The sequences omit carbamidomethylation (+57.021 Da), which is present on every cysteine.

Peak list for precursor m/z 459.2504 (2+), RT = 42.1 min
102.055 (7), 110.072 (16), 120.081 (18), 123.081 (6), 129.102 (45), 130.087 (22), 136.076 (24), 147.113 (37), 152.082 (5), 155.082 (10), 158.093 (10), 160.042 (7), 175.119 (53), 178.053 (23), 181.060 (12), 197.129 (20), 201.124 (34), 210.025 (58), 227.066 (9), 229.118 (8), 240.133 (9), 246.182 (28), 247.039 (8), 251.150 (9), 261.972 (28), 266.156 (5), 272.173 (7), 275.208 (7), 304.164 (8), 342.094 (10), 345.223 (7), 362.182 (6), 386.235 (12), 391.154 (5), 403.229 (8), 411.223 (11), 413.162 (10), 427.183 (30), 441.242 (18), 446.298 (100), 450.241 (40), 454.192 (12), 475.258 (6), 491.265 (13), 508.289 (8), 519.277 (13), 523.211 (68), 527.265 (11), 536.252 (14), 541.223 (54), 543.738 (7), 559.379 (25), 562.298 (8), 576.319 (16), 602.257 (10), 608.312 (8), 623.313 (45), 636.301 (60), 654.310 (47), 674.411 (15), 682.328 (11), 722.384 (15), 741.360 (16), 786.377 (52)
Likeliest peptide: QDDISLVK (0.99)
Modified residues: none | Elemental formula: C39H68N10O15 | Theoretical neutral mass: 916.4866 Da | Cleavages seen: 5 of 7 | Protein match: Gliding motility related CaM kinase (CHLRE_16g665364v5, Q6V8K6) | Taxon: Chlamydomonas reinhardtii | Order taken from the database: Q1-D2, S5-L6
Assigned peaks:
102.055 7 ?
110.072 16 ?
120.081 18 ?
123.081 6 ?
129.102 45 y1-H2O
130.087 22 y1-NH3
136.076 24 ?
147.113 37 y1
152.082 5 ?
155.082 10 ?
158.093 10 ?
160.042 7 ?
175.119 53 ?
178.053 23 ?
181.060 12 ?
197.129 20 ?
201.124 34 ?
210.025 58 ?
227.066 9 b2-NH3
229.118 8 ?
240.133 9 ?
246.182 28 y2
247.039 8 ?
251.150 9 ?
261.972 28 ?
266.156 5 ?
272.173 7 ?
275.208 7 ?
304.164 8 ?
342.094 10 b3-NH3
345.223 7 ?
362.182 6 ?
386.235 12 ?
391.154 5 ?
403.229 8 ?
411.223 11 ?
413.162 10 ?
427.183 30 ?
441.242 18 ?
446.298 100 y4
450.241 40 precursor-H2O++
454.192 12 b4-H2O
475.258 6 ?
491.265 13 ?
508.289 8 ?
519.277 13 ?
523.211 68 ?
527.265 11 ?
536.252 14 ?
541.223 54 b5-H2O
543.738 7 ?
559.379 25 y5
562.298 8 ?
576.319 16 ?
602.257 10 ?
608.312 8 ?
623.313 45 ?
636.301 60 ?
654.310 47 b6-H2O
674.411 15 y6
682.328 11 ?
722.384 15 ?
741.360 16 ?
786.377 52 ?

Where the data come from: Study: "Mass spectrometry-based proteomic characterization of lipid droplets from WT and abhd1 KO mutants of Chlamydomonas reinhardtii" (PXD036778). organism=Chlamydomonas reinhardtii. Sample conditions: material: isolated lipid droplets; treatment: nitrogen starvation; genotype: abhd1-1 knockout. Digest: trypsin. Instrument for these spectra: Q Exactive HF.